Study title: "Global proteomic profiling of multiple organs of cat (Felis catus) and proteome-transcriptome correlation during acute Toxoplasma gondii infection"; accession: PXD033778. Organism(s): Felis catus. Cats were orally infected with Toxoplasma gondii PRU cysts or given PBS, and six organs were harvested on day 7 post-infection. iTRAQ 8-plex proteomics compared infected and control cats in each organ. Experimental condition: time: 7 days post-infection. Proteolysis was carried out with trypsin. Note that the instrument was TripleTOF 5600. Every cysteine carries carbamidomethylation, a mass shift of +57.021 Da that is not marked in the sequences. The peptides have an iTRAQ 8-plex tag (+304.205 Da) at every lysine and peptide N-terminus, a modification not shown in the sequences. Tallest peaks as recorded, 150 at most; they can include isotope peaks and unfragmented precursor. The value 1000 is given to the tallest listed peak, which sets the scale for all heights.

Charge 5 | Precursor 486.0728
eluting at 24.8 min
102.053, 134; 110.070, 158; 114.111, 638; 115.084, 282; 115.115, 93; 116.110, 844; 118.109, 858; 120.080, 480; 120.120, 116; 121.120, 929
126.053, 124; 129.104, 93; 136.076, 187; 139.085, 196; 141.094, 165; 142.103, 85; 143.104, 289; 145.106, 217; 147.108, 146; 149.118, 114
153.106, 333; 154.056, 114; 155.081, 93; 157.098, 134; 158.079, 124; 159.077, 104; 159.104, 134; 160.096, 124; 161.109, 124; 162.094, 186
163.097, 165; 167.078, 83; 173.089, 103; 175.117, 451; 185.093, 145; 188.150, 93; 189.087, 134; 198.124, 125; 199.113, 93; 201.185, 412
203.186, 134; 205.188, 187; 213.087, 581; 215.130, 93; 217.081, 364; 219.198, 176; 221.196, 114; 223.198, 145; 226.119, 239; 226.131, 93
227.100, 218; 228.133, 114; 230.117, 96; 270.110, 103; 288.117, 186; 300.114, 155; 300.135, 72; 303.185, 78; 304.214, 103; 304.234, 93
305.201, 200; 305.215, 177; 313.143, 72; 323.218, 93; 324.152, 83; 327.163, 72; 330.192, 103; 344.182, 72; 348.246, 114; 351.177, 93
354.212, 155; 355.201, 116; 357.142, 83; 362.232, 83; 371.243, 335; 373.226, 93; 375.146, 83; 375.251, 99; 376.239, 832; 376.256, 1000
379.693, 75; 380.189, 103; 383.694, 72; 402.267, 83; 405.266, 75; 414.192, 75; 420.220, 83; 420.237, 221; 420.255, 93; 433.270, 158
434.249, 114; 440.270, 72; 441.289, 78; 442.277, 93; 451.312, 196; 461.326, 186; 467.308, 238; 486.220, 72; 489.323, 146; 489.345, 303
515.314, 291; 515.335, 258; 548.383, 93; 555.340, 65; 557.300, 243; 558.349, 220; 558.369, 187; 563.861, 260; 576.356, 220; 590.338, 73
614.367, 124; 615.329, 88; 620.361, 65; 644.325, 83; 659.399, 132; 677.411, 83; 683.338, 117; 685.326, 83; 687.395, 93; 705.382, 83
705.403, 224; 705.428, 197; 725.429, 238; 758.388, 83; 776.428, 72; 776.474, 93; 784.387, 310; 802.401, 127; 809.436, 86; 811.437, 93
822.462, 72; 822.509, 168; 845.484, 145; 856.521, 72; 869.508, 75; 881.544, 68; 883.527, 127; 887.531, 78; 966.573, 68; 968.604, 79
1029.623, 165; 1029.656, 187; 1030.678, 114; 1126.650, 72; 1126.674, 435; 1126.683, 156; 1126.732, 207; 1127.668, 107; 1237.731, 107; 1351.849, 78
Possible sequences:
  ALSEASPDPQPPEKPVR [90%]
PTMs: only the fixed ones | Monoisotopic mass: 2425.3426 Da | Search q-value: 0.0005
Matched peaks:
imm E 102.053
tag reporter 114.111
tag reporter 115.115
tag reporter 116.110
tag reporter 118.109
tag reporter 120.120
tag reporter 121.120
y1 175.117
internal SEA 288.117
internal SPD 300.114
internal PPE 324.152
a1 348.246
y3-NH3 354.212
y3 371.243
internal SEAS 375.146
y7+++ 376.239
b1 376.256
y4++ 402.267
internal PQPP 420.220
a2 461.326
b2 489.323
y6++ 515.314
y7-NH3++ 555.340
b3-H2O 558.349
b3 576.356
internal PEK 659.399
a4 677.411
b4-H2O 687.395
b4 705.403
b5 776.428
b6-H2O 845.484
y6 1029.623
y7 1126.683
y8-NH3 1237.731